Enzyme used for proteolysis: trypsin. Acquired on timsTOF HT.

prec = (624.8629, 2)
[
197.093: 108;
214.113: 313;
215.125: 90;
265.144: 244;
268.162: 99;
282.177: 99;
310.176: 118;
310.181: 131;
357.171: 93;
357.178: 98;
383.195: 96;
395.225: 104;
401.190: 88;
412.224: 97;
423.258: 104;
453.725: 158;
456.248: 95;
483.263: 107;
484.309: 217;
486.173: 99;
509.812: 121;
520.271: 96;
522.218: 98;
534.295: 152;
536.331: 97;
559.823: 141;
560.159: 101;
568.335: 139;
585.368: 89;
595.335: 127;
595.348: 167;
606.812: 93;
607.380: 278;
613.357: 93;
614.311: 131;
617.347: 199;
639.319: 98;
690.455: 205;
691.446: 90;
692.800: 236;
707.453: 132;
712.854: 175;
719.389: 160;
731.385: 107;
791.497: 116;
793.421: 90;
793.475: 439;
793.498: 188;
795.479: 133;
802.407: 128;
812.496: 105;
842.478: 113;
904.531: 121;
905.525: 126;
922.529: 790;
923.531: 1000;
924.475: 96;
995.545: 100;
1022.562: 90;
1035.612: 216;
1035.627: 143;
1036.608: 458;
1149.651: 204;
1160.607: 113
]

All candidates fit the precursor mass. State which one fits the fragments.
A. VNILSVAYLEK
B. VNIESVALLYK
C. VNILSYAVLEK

Final answer: B, VNIESVALLYK.

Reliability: high, 99%
What each peak is: 310.18 = y2, 423.26 = y3, 607.38 = y5, 793.48 = y7, 922.53 = y8, 1035.61 = y9, 1149.65 = y10, 456.25 = b4, 904.53 = y8-H2O, 197.09 = b2-NH3, 357.18 = int(NIE)